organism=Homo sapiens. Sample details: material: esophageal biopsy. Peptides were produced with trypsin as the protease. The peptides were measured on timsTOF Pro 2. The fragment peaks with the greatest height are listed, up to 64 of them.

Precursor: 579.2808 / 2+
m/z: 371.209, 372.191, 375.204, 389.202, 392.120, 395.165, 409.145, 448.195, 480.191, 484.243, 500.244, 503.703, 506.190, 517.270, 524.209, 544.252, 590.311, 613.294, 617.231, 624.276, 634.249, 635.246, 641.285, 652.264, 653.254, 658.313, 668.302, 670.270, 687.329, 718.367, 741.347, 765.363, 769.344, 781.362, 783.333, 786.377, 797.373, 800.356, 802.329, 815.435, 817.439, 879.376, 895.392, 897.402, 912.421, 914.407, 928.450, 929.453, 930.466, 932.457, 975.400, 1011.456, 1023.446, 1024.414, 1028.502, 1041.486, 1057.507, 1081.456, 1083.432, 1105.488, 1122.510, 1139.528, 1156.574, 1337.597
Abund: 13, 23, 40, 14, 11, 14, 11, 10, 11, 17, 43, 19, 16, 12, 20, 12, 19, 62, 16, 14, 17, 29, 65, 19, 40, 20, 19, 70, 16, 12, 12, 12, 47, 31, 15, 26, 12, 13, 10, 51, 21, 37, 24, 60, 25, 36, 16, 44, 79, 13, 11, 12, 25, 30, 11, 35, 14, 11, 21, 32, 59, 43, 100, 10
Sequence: VQFLEQQNK with an aluminium ion in place of three protons (+23.958 Da); the site is not settled (confidence 90%)
Organism: Homo sapiens
Peak annotations: y4 at 517.270 | y5 at 670.270 | b3 at 375.204 | b5 at 641.285 | b6 at 769.344 | b7 at 897.402 | b8 at 1011.456 | y3-NH3 at 372.191 | y4-NH3 at 500.244 | y5-H2O at 652.264 | y5-NH3 at 653.254 | y7-H2O at 912.421 | a5 at 613.294 | a6 at 741.347